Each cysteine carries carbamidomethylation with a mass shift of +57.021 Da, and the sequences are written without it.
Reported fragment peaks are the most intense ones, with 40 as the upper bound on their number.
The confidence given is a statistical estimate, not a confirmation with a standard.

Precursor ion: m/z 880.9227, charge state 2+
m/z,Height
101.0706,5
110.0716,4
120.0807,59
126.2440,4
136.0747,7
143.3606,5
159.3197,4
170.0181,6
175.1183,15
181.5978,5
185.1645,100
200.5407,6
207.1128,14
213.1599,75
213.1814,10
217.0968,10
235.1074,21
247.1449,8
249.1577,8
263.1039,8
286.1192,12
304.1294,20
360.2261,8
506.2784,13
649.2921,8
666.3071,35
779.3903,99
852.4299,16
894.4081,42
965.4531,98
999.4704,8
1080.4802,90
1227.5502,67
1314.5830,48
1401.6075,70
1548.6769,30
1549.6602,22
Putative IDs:
* IVFSSFDADICTMVR (99%)
Formula: C77H121N19O24S2 | Calculated monoisotopic mass: 1759.8273 Da | Error: +2.0 ppm
Peak identities:
m/z 185.16: a2
m/z 779.39: y6
m/z 965.45: y8
m/z 1080.48: y9
m/z 213.16: b2
m/z 1401.61: y12
m/z 1227.55: y10
m/z 120.08: Imm-F
m/z 1314.58: y11
m/z 894.41: y7
m/z 666.31: y5
m/z 1548.68: y13
m/z 235.11: FS internal
m/z 175.12: y1
m/z 207.11: FS-CO internal
m/z 506.28: y4
m/z 217.10: FS-H2O internal
m/z 360.23: b3
m/z 247.14: VF internal
m/z 263.10: FD internal

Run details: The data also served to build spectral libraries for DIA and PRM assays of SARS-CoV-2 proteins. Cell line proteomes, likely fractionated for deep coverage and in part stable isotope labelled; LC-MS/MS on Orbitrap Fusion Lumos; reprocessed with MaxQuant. Protease for the digest: trypsin. Measurements were performed with Orbitrap Fusion Lumos as the instrument.